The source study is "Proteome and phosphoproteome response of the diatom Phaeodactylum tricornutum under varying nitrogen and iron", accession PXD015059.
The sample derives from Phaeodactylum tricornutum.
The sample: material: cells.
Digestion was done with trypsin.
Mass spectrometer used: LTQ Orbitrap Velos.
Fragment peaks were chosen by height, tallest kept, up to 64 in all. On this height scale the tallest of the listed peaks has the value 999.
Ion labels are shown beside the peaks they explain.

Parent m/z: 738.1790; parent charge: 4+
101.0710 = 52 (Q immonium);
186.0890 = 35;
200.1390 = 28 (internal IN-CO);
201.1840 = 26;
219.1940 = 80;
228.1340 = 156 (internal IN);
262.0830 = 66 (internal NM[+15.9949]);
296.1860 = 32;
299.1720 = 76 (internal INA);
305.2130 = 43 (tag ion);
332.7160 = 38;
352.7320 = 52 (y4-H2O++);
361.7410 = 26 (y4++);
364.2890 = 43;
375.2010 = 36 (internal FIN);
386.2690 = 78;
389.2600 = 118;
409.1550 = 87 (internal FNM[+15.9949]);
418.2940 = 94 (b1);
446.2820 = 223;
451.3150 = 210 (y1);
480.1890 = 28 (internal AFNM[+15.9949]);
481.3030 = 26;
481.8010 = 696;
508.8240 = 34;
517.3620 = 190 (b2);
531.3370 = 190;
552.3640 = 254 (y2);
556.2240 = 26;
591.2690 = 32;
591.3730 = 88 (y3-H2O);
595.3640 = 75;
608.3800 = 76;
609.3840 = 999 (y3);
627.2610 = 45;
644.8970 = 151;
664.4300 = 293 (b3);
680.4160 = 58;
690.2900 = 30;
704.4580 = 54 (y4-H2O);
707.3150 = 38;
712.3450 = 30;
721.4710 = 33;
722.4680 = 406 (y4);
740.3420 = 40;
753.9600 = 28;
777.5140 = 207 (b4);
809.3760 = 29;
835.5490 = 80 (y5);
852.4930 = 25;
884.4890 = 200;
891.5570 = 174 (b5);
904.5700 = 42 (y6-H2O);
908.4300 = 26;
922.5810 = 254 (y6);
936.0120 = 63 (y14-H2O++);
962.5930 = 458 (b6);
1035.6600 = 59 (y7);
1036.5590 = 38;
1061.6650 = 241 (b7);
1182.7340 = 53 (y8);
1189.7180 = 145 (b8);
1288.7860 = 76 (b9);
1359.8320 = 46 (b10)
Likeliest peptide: [+304.2054]-LVFINAVQVAFNM[+15.9949]FLSLIGTK[+304.2054] - 99%
Mods: an iTRAQ 8-plex tag on the N-terminus, oxidation on M13 and an iTRAQ 8-plex tag on K21 | Formula: C125[13C]14H225N31[15N]2O34S | Theoretical neutral mass: 2948.7023 Da | Precursor error: -5.2 ppm | Backbone bonds with an ion: 18 of 20 | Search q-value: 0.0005 | Protein match: Uncharacterized protein (PTTT1_LOCUS11382, A0A8J9S2M5) | Species: Phaeodactylum tricornutum | Precursor neutral mass: 2948.687 Da